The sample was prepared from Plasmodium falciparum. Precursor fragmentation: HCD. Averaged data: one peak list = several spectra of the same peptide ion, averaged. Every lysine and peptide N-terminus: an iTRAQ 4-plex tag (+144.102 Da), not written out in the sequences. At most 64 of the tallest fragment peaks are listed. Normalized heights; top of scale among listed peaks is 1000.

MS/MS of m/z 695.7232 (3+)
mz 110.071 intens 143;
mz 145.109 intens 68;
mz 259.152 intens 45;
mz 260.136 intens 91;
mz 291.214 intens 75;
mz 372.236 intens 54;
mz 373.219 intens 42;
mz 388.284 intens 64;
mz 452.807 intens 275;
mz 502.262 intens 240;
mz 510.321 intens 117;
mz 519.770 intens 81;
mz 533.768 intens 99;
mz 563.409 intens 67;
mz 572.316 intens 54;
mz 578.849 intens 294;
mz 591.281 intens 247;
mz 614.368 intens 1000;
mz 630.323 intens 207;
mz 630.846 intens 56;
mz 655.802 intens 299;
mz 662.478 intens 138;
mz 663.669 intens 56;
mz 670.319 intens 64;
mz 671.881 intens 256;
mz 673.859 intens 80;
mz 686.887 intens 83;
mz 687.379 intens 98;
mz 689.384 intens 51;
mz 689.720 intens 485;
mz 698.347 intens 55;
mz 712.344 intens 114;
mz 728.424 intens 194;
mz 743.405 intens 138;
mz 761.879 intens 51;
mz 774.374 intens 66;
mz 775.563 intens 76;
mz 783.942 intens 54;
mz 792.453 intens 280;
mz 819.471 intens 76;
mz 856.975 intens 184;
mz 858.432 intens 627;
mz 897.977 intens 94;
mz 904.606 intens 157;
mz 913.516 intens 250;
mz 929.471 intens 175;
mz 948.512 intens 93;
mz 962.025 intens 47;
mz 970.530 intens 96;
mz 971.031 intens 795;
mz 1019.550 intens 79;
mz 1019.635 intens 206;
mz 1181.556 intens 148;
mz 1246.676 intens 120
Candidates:
1) DLEQIDAHDEIVKK (almost certain, 99%)
PTMs: only the fixed ones
Theoretical neutral mass: 2084.1479 Da
Matched intensity: 76%
Bonds covered: 13 of 13
Residues whose order the peaks leave open: none
What each peak is:
110.071  immonium H
145.109  intact tag
260.136  b1
291.214  y1
373.219  b2
388.284  y4^2+
452.807  y5^2+
502.262  b3
510.321  y6^2+
533.768  b8^2+
563.409  y2
578.849  y7^2+
591.281  b9^2+
614.368  y8^2+
630.323  b4
655.802  b10^2+
662.478  y3
671.881  y9^2+
689.720  p-H2O^3+
712.344  b11^2+
728.424  y10^2+
743.405  b5
761.879  b12^2+
775.563  y4
783.942  y11-NH3^2+
792.453  y11^2+
856.975  y12^2+
858.432  b6
897.977  b13^2+
904.606  y5
913.516  y13^2+
929.471  b7
1019.635  y6
1181.556  b9